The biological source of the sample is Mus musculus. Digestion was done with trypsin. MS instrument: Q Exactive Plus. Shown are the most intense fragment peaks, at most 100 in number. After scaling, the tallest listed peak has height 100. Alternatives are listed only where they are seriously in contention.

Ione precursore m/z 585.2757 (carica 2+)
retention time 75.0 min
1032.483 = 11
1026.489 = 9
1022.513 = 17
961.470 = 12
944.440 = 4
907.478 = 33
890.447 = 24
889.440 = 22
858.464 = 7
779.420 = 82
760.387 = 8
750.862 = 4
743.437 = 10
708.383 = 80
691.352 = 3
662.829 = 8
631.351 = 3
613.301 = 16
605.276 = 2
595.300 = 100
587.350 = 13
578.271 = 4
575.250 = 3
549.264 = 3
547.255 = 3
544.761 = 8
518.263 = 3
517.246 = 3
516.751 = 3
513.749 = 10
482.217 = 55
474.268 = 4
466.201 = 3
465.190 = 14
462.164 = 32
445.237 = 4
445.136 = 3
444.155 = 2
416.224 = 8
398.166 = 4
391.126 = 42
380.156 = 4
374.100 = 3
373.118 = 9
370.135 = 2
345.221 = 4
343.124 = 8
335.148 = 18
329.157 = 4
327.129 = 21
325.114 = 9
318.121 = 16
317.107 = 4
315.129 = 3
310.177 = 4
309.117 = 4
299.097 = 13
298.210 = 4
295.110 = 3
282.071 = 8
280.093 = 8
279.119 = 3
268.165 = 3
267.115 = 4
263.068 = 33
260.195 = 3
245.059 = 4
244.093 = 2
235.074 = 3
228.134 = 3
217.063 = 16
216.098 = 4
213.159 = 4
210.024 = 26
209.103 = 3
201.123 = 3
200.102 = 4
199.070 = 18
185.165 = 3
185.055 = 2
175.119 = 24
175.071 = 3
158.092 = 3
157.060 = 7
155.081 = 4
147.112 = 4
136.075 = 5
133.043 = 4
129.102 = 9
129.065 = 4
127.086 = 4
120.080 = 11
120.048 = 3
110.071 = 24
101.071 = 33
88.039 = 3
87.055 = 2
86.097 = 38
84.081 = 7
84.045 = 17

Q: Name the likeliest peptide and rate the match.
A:
#1 M(+15.99)DQAIIFC(+57.02)R 99%

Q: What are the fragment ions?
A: imm. Q-NH3 = 84.045 | imm. L/I = 86.097 | imm. D = 88.039 | imm. Q = 101.071 | a1 = 120.048 | imm. F = 120.080 | imm. C(cam) = 133.043 | y1-NH3 = 158.092 | y1 = 175.119 | b2-CH4SO = 199.070 | int. QA = 200.102 | int. DQ-CO = 216.098 | a2 = 235.074 | int. DQ = 244.093 | b2-H2O = 245.059 | b2 = 263.068 | int. AII = 298.210 | int. DQA = 315.129 | y2-NH3 = 318.121 | b3-CH4SO = 327.129 | y2 = 335.148 | b3-H2O = 373.118 | b3-NH3 = 374.100 | b3 = 391.126 | b4-CH4SO = 398.166 | b4-H2O = 444.155 | b4-NH3 = 445.136 | b4 = 462.164 | y3-NH3 = 465.190 | y3 = 482.217 | a5 = 547.255 | b5 = 575.250 | y4-NH3 = 578.271 | y4 = 595.300 | y5-NH3 = 691.352 | y5 = 708.383 | y6 = 779.420 | y7-NH3 = 890.447 | y7 = 907.478 | y8 = 1022.513